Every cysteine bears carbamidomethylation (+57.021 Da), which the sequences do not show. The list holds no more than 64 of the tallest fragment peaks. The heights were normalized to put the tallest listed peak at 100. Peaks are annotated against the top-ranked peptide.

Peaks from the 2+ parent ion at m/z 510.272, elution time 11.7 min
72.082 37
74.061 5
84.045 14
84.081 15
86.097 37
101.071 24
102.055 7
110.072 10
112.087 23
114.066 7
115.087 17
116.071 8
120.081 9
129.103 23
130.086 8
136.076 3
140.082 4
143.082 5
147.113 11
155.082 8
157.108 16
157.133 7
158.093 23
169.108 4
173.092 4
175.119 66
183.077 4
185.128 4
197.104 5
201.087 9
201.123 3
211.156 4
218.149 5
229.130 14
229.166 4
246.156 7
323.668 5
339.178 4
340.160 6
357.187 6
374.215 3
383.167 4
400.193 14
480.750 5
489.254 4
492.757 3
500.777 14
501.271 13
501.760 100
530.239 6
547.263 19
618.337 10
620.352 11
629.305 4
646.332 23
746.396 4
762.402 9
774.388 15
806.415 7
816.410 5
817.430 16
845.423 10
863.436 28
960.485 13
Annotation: 501.760 p-NH3^2; 175.119 y1; 72.082 V immonium; 863.436 y8; 101.071 Q immonium; 646.332 b6; 112.087 R-NH3 immonium; 158.093 y1-NH3; 547.263 b5; 817.430 a8; 157.108 y1-H2O; 774.388 b7; 229.130 y2-NH3; 84.045 E-H2O immonium; 400.193 b4; 501.271 p-H2O^2; 620.352 y5; 845.423 b8; 618.337 a6; 120.081 F immonium; 806.415 y7; 102.055 E immonium; 246.156 y2; 357.187 y3-NH3; 530.239 b5-NH3; 323.668 b6^2; 197.104 b2-NH3; 629.305 b6-NH3; 383.167 b4-NH3; 746.396 a7; 374.215 y3
Suggested sequence: RGGEFVQAR
Match probability: 0.99
Mods: none
Chemical formula: C43H70N16O13
Theoretical neutral mass: 1018.5308 Da
Share of listed intensity explained: 66%
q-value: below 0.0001

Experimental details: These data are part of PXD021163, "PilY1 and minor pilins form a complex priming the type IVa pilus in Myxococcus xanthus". Species: Myxococcus xanthus DK 1622. Sample details: strain: DK1622 derivative. Proteins were digested with trypsin. Spectra were acquired on Q Exactive.